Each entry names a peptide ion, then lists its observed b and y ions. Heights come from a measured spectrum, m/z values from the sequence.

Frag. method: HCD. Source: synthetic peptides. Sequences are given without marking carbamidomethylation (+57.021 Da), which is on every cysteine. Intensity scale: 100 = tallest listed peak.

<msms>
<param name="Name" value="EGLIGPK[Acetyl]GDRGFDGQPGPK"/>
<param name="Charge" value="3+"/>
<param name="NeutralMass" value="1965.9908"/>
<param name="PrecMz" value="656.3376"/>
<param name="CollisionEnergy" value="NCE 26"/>
<mass_to_charge>187.071 300.155 398.240 413.239 583.320 615.797 700.849 749.376 777.887 834.429 890.971 919.481</mass_to_charge>
<int>4 10 3 1 3 6 1 25 100 22 1 1</int>
<label>"b2" "b3" "y4" "b4" "y6" "y12²⁺" "y13²⁺" "y14²⁺" "y15²⁺" "y16²⁺" "y17²⁺" "y18²⁺"</label>
</msms>

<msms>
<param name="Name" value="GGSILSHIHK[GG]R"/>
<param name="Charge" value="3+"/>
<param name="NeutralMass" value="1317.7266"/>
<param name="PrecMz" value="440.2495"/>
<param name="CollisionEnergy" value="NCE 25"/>
<mass_to_charge>115.050 175.119 202.082 277.662 315.166 334.204 402.733 417.257 446.249 502.791 554.316 559.333 602.849 631.360 667.400 891.491</mass_to_charge>
<int>4 1 5 1 3 1 9 3 33 100 10 27 25 1 5 1</int>
<label>"b2" "y1" "b3" "y3²⁺" "b4" "y4²⁺" "y5²⁺" "y2" "y6²⁺" "y7²⁺" "y3" "y8²⁺" "y9²⁺" "y10²⁺" "y4" "y6"</label>
</msms>

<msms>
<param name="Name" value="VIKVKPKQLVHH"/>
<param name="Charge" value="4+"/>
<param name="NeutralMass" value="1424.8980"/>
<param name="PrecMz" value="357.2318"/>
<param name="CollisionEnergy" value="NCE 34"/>
<mass_to_charge>156.077 213.160 293.136 341.255 381.224 392.204 405.256 429.751 440.323 493.798 505.288 543.333 607.380 633.347 761.442 858.494 921.624</mass_to_charge>
<int>100 3 19 5 3 8 2 13 1 6 6 3 5 3 2 11 1</int>
<label>"y1" "b2" "y2" "b3" "y6²⁺" "y3" "y10³⁺" "y7²⁺" "b4" "y8²⁺" "y4" "y9²⁺" "y10²⁺" "y5" "y6" "y7" "b8"</label>
</msms>

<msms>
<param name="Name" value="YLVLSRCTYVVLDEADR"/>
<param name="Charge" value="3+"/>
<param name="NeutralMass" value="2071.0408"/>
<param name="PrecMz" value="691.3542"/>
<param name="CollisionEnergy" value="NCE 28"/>
<mass_to_charge>175.119 277.155 290.146 359.672 361.183 376.223 489.307 490.226 497.263 578.795 590.796 605.253 628.329 677.863 718.337 748.862 792.378 817.405 848.920 898.454 916.473 954.996 993.519 1079.537 1156.582 1255.650 1354.719</mass_to_charge>
<int>12 44 1 3 9 12 1 21 6 19 1 57 10 2 67 2 22 59 53 100 25 13 14 6 24 21 6</int>
<label>"y1" "b2" "y2" "y6²⁺" "y3" "b3" "b4" "y4" "b8²⁺" "b9²⁺" "y10²⁺" "y5" "b10²⁺" "b11²⁺" "y6" "y12²⁺" "y13²⁺" "y7" "y14²⁺" "y15²⁺" "y8" "y16²⁺" "b8" "y9" "b9" "b10" "b11"</label>
</msms>

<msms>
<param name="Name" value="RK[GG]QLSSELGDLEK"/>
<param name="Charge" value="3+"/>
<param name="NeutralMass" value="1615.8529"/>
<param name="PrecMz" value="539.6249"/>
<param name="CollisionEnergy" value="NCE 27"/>
<mass_to_charge>147.113 264.156 276.155 320.698 337.690 364.214 389.239 399.246 407.730 445.727 472.251 489.243 504.266 527.305 528.793 545.785 557.304 561.288 614.818 640.389 671.360 674.372 727.421 735.881 803.415 814.453 890.447 943.496 977.479 1090.563</mass_to_charge>
<int>8 10 9 17 8 28 12 4 8 9 23 3 8 29 11 1 2 100 4 33 2 84 24 2 37 10 79 19 44 5</int>
<label>"y1" "b3²⁺" "y2" "b4²⁺" "y6²⁺" "b5²⁺" "y3" "b2" "b6²⁺" "y8²⁺" "b7²⁺" "y9²⁺" "y4" "b3" "b8²⁺" "y10²⁺" "b9²⁺" "y5" "b10²⁺" "b4" "b11²⁺" "y6" "b5" "b12²⁺" "y7" "b6" "y8" "b7" "y9" "y10"</label>
</msms>

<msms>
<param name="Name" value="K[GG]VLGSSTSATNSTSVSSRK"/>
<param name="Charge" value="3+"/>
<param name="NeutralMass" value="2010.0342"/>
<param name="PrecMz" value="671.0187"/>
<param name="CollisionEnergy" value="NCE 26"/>
<mass_to_charge>332.193 342.214 382.717 426.233 455.298 477.278 483.254 512.319 523.777 533.778 569.297 576.346 599.351 612.813 624.315 663.378 706.852 750.368 764.426 778.879 787.431 835.421 851.458 874.463 884.955 945.500 965.501 1046.548 1066.549 1137.586</mass_to_charge>
<int>1 18 1 2 14 5 3 2 2 3 1 3 2 2 3 8 6 6 5 46 1 100 5 2 9 3 4 2 3 1</int>
<label>"y6²⁺" "b2" "y7²⁺" "y8²⁺" "b3" "y4" "y9²⁺" "b4" "b10²⁺" "y10²⁺" "y11²⁺" "y5" "b5" "y12²⁺" "b12²⁺" "y6" "y14²⁺" "y15²⁺" "y7" "y16²⁺" "b7" "y17²⁺" "y8" "b8" "y18²⁺" "b9" "y9" "b10" "y10" "y11"</label>
</msms>

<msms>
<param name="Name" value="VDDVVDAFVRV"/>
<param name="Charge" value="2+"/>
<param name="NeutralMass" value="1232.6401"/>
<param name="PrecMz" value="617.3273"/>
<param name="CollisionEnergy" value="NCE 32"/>
<mass_to_charge>215.103 274.187 330.130 373.256 429.198 520.324 528.266 591.361 706.388 805.457 904.525 1019.552 1134.579</mass_to_charge>
<int>28 9 100 6 24 13 1 35 68 72 12 22 13</int>
<label>"b2" "y2" "b3" "y3" "b4" "y4" "b5" "y5" "y6" "y7" "y8" "y9" "y10"</label>
</msms>

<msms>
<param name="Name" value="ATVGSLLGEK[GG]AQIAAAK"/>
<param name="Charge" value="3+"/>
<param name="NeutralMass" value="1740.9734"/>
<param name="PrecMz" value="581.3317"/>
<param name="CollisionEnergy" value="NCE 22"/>
<mass_to_charge>145.097 147.113 173.092 218.150 272.160 289.187 329.182 360.224 457.775 473.308 522.296 529.298 535.796 550.807 601.367 607.349 642.382 663.891 672.404 707.407 727.404 735.917 785.452 835.975 914.542 1043.584 1100.606</mass_to_charge>
<int>12 2 21 2 1 2 1 3 3 3 1 1 1 14 4 11 2 6 7 12 3 83 100 6 2 1 7</int>
<label>"y3²⁺" "y1" "b2" "y2" "b3" "y3" "b4" "y4" "y8²⁺" "y5" "y9²⁺" "b6" "b10²⁺" "y10²⁺" "y6" "y11²⁺" "b7" "y12²⁺" "y7" "y13²⁺" "b14²⁺" "y14²⁺" "y15²⁺" "y16²⁺" "y8" "y9" "y10"</label>
</msms>

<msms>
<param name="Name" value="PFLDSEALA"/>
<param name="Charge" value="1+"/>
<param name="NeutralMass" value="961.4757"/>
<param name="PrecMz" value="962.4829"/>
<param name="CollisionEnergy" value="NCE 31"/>
<mass_to_charge>245.128 358.213 473.239 560.271 689.314 760.351</mass_to_charge>
<int>95 47 100 18 29 53</int>
<label>"b2" "b3" "b4" "b5" "b6" "b7"</label>
</msms>